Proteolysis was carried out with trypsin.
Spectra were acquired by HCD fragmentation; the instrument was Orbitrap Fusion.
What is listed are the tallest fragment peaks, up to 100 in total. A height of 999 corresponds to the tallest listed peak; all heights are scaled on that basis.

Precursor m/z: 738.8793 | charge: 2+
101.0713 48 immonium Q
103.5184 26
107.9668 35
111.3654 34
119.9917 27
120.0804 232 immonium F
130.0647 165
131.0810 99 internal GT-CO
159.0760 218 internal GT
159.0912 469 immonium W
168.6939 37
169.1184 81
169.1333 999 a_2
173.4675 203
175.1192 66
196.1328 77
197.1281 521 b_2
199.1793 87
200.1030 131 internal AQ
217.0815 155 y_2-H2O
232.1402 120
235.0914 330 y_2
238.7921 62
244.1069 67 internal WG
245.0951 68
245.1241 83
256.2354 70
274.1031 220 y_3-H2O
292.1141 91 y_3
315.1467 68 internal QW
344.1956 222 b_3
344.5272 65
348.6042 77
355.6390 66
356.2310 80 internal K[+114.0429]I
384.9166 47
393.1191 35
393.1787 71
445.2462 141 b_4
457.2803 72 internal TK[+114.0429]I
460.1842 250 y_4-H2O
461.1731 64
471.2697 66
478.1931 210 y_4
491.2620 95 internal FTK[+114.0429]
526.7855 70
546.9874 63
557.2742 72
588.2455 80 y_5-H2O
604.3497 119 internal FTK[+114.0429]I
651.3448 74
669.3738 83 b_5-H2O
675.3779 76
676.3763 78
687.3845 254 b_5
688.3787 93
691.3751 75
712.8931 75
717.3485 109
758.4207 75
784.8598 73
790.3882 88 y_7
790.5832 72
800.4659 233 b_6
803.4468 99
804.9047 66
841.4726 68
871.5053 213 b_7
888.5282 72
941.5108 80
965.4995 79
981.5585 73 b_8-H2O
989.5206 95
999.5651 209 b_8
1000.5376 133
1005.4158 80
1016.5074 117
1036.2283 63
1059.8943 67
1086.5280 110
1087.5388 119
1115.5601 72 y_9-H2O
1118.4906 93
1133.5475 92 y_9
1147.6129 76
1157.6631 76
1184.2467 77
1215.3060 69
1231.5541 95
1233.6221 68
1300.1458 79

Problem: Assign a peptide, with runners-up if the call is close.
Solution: PVFTK[+114.0429]IAQWGTD
Estimated probability: 0.99

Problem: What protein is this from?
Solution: Glutathione S-transferase Mu 3 (Gstm3, P19639), residues 207 to 218.

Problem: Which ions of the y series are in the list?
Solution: y2, y3, y4, y7 and y9.

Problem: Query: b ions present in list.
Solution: b2, b3, b4, b5, b6, b7 and b8.